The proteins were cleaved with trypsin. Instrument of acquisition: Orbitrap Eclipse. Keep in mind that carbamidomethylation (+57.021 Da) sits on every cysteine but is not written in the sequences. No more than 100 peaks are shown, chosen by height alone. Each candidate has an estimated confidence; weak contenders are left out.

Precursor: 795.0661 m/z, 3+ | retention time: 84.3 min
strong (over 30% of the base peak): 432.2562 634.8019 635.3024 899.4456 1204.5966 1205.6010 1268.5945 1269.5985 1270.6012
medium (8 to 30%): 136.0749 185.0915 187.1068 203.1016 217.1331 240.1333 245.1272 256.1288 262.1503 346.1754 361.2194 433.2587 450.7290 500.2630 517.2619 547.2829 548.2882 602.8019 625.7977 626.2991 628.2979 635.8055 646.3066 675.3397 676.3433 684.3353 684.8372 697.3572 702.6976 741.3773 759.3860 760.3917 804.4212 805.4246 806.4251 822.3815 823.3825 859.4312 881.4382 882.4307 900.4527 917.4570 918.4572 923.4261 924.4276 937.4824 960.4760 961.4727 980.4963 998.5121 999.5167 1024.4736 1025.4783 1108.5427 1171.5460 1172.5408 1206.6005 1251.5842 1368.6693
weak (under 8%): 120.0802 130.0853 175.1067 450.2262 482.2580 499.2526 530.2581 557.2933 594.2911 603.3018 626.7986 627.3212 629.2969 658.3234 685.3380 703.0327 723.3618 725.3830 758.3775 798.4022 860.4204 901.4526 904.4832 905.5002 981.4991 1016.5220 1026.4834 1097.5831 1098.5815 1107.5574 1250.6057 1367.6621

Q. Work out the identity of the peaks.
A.
- y2 +SR, 262.1503
- y3 +V, 361.2194
- y4 +A, 432.2562
- y5 +N(deam), 547.2829
- y6 +Q, 675.3397
- y7 +M(ox), 822.3815
- y8 +T, 923.4261
- y9 +T, 1024.4736
- y10 +F, 1171.5460
- y11 +P, 1268.5945
- y11^2, 634.8019
- y12 +V, 1367.6621
- y12^2, 684.3353
- b2 +TT, 203.1016
- b6, 517.2619
- b7 +E, 646.3066
- b8 +L, 759.3860
- b10 +GT, 917.4570
- b11 +V, 1016.5220
- y2-17, 245.1272
- y5-17, 530.2581
- y6-17, 658.3234
- y7-64, 758.3775
- y8-64, 859.4312
- y9-64, 960.4760
- y11-64, 1204.5966
- y11-17, 1251.5842
- y11-64^2, 602.8019
- y11-18^2, 625.7977
- b2-18, 185.0915
- b3-18, 256.1288
- b6-18, 499.2526
- b7-18, 628.2979
- b8-18, 741.3773
- b9-18, 798.4022
- b10-18, 899.4456
- b11-18, 998.5121
- b12-18, 1097.5831
- a2, 175.1067
- internal VS, 187.1068
- internal PFT, 346.1754
- immonium F, 120.0802
- y4 13C, 433.2587
- y5 13C, 548.2882
- y11-64^2 13C, 603.3018
- b7-18 13C, 629.2969
- y11^2 13C, 635.3024
- y11^2 13C2, 635.8055
- y6 13C, 676.3433
- y12^2 13C, 684.8372
- y12^2 13C2, 685.3380
- b8 13C, 760.3917
- y7 13C, 823.3825
- b10-18 13C, 900.4527
- b10-18 13C2, 901.4526
- b10 13C, 918.4572
- y8 13C, 924.4276
- y9-64 13C, 961.4727
- b11-18 13C, 999.5167
- y9 13C, 1025.4783
- y9 13C2, 1026.4834
- b12-18 13C, 1098.5815
- y10 13C, 1172.5408
- y11-64 13C, 1205.6010
- y11-64 13C2, 1206.6005
- y11 13C, 1269.5985
- y11 13C2, 1270.6012
- y12 13C, 1368.6693

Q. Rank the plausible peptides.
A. {"TTASGVELGTVVPFTTM(ox)QN(deam)AVSR": "very strong, 99%"}

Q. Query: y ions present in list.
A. y2, y3, y4, y5, y6, y7, y8, y9, y10, y11 and y12.

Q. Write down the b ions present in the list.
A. b2, b6, b7, b8, b10 and b11.

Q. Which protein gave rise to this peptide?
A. Dihydrolipoamide acetyltransferase component of pyruvate dehydrogenase complex (KIW84_065047, A0A9D5A927, Pisum sativum), residues 237 to 259.

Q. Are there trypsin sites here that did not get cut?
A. No.